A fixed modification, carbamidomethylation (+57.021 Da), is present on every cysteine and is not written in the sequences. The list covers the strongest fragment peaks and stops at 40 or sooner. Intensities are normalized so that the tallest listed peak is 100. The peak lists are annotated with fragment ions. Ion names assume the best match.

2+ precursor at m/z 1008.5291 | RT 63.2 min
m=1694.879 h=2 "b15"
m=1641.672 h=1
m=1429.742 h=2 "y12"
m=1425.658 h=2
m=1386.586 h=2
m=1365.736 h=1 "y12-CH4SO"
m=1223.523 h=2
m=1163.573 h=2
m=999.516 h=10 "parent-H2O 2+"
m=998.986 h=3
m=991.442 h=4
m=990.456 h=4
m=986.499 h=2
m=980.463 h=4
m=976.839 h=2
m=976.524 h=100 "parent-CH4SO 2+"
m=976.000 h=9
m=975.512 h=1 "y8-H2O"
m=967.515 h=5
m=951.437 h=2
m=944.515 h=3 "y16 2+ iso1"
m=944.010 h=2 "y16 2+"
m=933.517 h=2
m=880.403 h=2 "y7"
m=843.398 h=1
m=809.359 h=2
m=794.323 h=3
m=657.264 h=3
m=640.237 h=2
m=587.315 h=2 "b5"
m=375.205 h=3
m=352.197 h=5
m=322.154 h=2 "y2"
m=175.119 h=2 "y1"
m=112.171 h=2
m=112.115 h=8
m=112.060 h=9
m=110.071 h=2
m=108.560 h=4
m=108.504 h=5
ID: ELTSRPLPEITVTQEM[Oxidation]R - 90%
Modified residues: oxidation on M16
Calculated monoisotopic mass: 2015.0357 Da
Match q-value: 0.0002
Observed mass: 2015.044 Da
Residues whose order the peaks leave open: L2-R5, P6-I10, T11-E15

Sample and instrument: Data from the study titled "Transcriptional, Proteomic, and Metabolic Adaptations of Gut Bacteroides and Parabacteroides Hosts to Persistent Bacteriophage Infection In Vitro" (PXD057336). The protein sample was treated with trypsin for digestion. The instrument was Orbitrap Exploris 480, and the fragmentation method was HCD.